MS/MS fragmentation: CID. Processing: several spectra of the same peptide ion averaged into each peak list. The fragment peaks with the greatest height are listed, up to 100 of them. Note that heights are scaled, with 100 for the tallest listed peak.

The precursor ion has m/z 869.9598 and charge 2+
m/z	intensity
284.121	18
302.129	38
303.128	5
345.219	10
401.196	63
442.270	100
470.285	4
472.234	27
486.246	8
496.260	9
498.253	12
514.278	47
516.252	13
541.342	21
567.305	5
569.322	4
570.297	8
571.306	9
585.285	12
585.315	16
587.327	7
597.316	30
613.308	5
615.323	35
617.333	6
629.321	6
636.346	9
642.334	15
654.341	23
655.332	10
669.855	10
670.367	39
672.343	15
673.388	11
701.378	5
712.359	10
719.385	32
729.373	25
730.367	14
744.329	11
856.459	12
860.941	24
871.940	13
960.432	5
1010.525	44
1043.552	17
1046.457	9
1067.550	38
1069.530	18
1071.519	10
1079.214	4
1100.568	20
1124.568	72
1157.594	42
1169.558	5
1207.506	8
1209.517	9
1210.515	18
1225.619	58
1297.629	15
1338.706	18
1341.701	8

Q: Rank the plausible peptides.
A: DSVVLTGGPGWEVPLGR (0.99)

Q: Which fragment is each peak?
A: 284.121: b3-H2O | 302.129: b3 | 303.128: b3+i | 345.219: y3 | 401.196: b4 | 442.270: y4 | 496.260: b5-H2O | 514.278: b5 | 541.342: y5 | 587.327: a6 | 597.316: b6-H2O | 613.308: y12²⁺ | 615.323: b6 | 654.341: b7-H2O | 669.855: y13²⁺ | 670.367: y6 | 672.343: b7 | 701.378: a8 | 719.385: y14²⁺ | 729.373: b8 | 730.367: b8+i | 856.459: y7 | 860.941: precursor-H2O²⁺ | 1010.525: y9 | 1067.550: y10 | 1069.530: b11 | 1124.568: y11 | 1225.619: y12 | 1297.629: b13 | 1338.706: y13